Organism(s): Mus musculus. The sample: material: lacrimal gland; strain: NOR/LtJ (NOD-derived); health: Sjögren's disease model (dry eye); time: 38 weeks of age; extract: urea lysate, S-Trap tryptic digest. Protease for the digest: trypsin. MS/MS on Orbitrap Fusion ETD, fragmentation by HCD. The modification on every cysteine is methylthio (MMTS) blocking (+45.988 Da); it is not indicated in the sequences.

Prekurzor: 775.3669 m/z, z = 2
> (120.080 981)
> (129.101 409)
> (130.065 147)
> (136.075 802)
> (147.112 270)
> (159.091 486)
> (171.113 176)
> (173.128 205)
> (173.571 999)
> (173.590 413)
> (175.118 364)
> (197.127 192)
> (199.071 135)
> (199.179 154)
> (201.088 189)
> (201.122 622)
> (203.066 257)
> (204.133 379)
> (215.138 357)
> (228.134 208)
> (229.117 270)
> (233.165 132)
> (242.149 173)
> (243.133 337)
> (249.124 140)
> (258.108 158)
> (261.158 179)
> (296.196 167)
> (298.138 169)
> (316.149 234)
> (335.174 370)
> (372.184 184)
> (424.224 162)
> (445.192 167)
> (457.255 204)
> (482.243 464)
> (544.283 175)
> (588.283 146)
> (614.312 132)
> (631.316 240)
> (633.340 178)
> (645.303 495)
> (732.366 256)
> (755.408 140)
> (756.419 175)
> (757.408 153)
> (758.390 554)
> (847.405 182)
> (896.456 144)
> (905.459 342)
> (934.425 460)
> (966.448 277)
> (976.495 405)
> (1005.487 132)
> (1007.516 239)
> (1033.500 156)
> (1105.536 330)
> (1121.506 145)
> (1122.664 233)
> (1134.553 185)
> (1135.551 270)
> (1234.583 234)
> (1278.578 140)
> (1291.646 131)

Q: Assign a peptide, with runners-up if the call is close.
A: SDLEEAFLYFMGK - secure, 99%

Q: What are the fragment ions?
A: 120.08 Imm-F, 129.10 y_1-H2O, 136.08 Imm-Y, 147.11 y_1, 203.07 b_2, 204.13 y_2, 298.14 b_3-H2O, 316.15 b_3, 335.17 y_3, 424.22 int(FLY), 445.19 b_4, 482.24 y_4, 645.30 y_5, 758.39 y_6, 905.46 y_7, 976.50 y_8, 1105.54 y_9, 1234.58 y_10

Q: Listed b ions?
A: b2, b3 and b4.

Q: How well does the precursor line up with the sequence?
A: The theoretical value, m/z 775.3658, yields a relative error of +1.4 ppm.